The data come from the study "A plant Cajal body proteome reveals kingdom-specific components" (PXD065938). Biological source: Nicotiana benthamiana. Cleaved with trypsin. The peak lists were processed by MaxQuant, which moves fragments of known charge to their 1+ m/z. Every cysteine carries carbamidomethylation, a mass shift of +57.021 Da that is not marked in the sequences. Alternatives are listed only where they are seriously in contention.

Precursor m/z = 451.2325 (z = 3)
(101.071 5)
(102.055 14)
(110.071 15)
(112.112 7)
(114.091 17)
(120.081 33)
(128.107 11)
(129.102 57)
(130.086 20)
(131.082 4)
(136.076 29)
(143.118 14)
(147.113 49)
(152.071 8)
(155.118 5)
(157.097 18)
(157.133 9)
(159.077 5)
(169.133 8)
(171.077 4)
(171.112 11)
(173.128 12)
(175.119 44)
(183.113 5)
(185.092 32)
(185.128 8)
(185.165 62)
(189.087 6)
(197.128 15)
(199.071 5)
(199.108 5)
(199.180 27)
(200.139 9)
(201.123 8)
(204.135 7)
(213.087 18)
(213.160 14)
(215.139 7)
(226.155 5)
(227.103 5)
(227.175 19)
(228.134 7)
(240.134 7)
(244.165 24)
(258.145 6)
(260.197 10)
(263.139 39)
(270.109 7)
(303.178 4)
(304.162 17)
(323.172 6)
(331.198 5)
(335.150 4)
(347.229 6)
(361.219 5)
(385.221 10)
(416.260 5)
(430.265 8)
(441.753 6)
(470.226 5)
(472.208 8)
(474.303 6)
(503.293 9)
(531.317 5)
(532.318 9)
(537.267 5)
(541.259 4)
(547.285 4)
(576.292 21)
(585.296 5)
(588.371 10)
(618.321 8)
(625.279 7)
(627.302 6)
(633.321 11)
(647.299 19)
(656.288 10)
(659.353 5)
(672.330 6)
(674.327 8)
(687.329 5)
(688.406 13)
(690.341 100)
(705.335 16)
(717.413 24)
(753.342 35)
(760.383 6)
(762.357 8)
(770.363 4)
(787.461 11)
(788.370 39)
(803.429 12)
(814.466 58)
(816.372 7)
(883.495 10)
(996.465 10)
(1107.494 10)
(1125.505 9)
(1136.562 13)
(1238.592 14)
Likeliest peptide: ILEGHQHNFEK, probability 0.90
Modifications: none
Molecular formula: C60H90N18O18
Monoisotopic mass: 1350.6680 Da
Bonds covered: 7 of 10
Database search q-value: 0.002
Observed mass: 1350.676 Da
Fragment matches: 147.113 is y(1), 537.267 is y(4), 674.327 is y(5), 470.226 is y(7)(2+), 996.465 is y(8), 1125.505 is y(9), 1238.592 is y(10), 227.175 is b(2), 129.102 is y(1)-18, 130.086 is y(1)-17, 258.145 is y(2)-18, 1107.494 is y(9)-18, 199.180 is a(2), 101.071 is imm Q, 102.055 is imm E, 110.071 is imm H, 120.081 is imm F